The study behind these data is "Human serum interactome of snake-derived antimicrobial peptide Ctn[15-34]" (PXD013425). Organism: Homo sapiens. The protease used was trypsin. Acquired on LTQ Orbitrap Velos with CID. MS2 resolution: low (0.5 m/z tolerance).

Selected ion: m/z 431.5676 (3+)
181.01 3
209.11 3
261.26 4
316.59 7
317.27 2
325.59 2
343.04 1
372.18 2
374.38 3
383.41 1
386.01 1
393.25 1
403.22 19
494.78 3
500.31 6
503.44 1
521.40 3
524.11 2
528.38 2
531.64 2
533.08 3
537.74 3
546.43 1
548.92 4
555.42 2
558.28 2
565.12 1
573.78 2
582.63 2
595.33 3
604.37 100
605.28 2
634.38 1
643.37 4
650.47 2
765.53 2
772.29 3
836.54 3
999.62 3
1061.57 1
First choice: LT(-h2o)PYADEFKVK, probability 0.85
Elemental formula: C62H93N13O17
Theoretical neutral mass: 1291.6812 Da
Cleavages seen: 7 of 10
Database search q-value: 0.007
Neutral mass: 1291.681 Da
Labelled peaks:
* 261.26 = y_4++
* 374.38 = y_3
* 500.31 = y_8++
* 521.40 = y_4
* 528.38 = b_5
* 548.92 = y_9++
* 643.37 = b_6
* 650.47 = y_5
* 765.53 = y_6
* 772.29 = b_7
* 836.54 = y_7
* 999.62 = y_8